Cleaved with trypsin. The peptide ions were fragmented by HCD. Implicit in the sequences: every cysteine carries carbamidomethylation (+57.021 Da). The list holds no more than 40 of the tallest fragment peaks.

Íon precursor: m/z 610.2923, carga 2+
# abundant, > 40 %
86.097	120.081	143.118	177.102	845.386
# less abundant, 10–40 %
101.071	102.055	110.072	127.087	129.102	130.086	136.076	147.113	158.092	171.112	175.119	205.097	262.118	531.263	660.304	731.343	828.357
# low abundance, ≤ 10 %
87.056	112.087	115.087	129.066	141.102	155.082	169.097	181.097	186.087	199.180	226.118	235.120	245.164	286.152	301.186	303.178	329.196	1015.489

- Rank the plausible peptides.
  GFGINAENNQR - confident

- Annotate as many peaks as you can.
  L/I immonium 86.097 | N immonium 87.056 | Q immonium 101.071 | E immonium 102.055 | R-NH3 immonium 112.087 | F immonium 120.081 | int. GI-CO 143.118 | y1-NH3 158.092 | int. GI 171.112 | y1 175.119 | a2 177.102 | int. NA 186.087 | b2 205.097 | b3 262.118 | y2-NH3 286.152 | y2 303.178 | y4 531.263 | y5 660.304 | y6 731.343 | y7-NH3 828.357 | y7 845.386 | y9 1015.489

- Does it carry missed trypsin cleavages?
  Missed sites: 0.